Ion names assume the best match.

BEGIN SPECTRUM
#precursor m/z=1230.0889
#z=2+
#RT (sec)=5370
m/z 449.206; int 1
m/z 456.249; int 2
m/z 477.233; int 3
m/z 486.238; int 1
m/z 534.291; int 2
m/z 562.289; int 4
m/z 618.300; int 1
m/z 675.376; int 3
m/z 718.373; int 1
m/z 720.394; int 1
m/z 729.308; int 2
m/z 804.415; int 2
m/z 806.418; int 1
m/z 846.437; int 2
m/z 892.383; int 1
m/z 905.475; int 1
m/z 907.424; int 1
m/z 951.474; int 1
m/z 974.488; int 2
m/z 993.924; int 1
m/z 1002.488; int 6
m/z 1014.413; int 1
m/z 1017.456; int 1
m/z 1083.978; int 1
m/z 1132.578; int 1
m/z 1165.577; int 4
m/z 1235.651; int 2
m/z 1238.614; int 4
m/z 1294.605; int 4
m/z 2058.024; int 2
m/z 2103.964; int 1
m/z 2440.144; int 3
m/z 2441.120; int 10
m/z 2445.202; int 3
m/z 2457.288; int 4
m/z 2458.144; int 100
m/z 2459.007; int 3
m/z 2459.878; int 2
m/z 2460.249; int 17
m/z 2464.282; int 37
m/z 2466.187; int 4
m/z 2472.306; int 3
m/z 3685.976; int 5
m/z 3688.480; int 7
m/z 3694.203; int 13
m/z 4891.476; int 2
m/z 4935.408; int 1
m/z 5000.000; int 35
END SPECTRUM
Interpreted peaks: 1002.488 -> y9, 562.289 -> b5, 1165.577 -> b10, 1294.605 -> b11, 675.376 -> b6, 477.233 -> y4, 804.415 -> b7, 534.291 -> a5, 449.206 -> b4, 951.474 -> b8
What it could be: {"YGDLIIEFDVEYPNSLNSDQK": "highly likely, 90%"}
Modifications: none
Precursor error: +3.8 ppm
Share of listed intensity explained: 9%
Bond coverage: 9 of 20
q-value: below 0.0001
Neutral mass: 2458.163 Da

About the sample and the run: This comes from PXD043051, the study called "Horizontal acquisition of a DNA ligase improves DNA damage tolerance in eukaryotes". Organism of origin: Adineta vaga. Proteins were cut into peptides with trypsin. The instrument was timsTOF Pro.